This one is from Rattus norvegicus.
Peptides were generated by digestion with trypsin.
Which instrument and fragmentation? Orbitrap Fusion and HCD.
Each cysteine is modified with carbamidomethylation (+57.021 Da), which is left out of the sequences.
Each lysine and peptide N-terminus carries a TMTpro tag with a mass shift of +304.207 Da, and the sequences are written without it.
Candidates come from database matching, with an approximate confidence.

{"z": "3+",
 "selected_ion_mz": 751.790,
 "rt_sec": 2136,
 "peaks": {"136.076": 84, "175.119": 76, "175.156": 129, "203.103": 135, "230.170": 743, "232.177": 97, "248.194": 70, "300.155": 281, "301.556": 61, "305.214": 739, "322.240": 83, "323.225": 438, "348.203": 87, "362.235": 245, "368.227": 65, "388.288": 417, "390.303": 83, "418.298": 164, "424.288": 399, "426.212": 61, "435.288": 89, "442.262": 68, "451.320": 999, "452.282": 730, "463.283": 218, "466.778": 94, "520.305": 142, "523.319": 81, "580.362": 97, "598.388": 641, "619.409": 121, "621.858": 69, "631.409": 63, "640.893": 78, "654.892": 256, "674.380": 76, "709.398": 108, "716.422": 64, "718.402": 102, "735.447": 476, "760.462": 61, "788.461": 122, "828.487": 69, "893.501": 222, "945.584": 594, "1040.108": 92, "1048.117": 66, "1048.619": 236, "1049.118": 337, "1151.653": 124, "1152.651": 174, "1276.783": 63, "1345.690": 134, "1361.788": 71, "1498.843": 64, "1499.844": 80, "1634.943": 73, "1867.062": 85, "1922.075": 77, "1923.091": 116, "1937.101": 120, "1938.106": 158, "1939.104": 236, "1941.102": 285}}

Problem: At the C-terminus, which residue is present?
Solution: Lysine, written K.

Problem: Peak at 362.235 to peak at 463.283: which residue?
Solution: The gap amounts to 101.048; the matching residue is threonine (T) at residue mass 101.048.

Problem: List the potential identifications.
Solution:
1. GTGPTTGKPLHFK (99%)

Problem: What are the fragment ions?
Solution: int(PTT) 300.155; intact tag 305.214; int(PLH) 348.203; b1 362.235; y3++ 368.227; a2 435.288; y1 451.320; b2 463.283; b3 520.305; y2 598.388; b8++ 654.892; b5 718.402; y3 735.447; b11++ 828.487; y5 945.584